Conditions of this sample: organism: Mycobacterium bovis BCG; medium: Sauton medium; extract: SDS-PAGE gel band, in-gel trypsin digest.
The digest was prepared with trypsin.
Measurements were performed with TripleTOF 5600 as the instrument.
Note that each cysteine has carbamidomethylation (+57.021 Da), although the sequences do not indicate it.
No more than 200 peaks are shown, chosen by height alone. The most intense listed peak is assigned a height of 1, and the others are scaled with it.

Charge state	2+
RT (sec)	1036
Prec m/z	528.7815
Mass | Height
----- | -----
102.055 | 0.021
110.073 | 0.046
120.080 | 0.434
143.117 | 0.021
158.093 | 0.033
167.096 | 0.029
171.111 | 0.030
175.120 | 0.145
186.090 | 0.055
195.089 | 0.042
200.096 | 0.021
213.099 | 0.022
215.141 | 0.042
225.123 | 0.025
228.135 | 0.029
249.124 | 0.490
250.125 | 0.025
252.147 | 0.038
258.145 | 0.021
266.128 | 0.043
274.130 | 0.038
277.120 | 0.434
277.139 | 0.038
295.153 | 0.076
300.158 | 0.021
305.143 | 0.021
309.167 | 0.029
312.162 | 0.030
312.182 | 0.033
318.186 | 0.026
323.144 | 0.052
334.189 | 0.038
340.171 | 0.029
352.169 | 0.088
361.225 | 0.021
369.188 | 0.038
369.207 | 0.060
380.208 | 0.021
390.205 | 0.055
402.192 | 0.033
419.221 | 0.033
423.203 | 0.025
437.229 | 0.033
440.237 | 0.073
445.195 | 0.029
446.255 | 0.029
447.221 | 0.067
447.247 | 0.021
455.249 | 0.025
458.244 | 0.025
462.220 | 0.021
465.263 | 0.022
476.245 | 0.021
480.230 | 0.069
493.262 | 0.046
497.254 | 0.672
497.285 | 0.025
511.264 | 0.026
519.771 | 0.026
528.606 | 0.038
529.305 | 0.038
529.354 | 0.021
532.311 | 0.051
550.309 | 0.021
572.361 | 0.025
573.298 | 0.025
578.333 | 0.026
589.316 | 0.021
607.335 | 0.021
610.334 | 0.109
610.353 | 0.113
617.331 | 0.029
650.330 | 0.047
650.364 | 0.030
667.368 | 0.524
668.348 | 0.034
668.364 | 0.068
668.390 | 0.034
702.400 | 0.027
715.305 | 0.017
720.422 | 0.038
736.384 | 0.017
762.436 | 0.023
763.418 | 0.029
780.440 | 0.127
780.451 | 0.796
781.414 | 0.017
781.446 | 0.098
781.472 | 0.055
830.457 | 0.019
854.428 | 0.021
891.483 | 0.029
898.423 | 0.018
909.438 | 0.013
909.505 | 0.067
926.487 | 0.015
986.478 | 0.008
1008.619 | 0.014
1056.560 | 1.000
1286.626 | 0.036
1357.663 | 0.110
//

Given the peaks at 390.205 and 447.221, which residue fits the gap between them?
The gap equals 57.016 and corresponds to glycine (G), which has a residue mass of 57.021.

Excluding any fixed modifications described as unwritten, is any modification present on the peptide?
No modification to report.

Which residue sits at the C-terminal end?
Arginine, R.

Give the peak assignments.
175.120 = y1 +R, 312.182 = y2 +H, 369.207 = y3 +G, 440.237 = y4 +A, 497.254 = y5 +G, 249.124 = y5²⁺, 610.334 = y6 +L, 667.368 = y7 +G, 334.189 = y7²⁺, 780.451 = y8 +L, 909.505 = y9 +E, 455.249 = y9²⁺, 277.120 = b2 +FE, 390.205 = b3 +L, 447.221 = b4 +G, 617.331 = b6 +LG, 158.093 = y1-NH3, 295.153 = y2-NH3, 352.169 = y3-NH3, 423.203 = y4-NH3, 480.230 = y5-NH3, 650.330 = y7-NH3, 763.418 = y8-NH3, 891.483 = y9-H2O, 446.255 = y9-H2O²⁺, 519.771 = precursor-H2O²⁺, 1056.560 = precursor, 143.117 = int. LG-CO, 167.096 = int. GH-CO, 171.111 = int. LG, 186.090 = int. GAG, 195.089 = int. GH, 228.135 = int. GLG, 266.128 = int. AGH, 300.158 = int. ELG, 323.144 = int. GAGH, 102.055 = imm. E, 110.073 = imm. H, 120.080 = imm. F, 668.364 = y7 13C, 781.446 = y8 13C

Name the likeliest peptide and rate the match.
1) FELGLGAGHR - 99%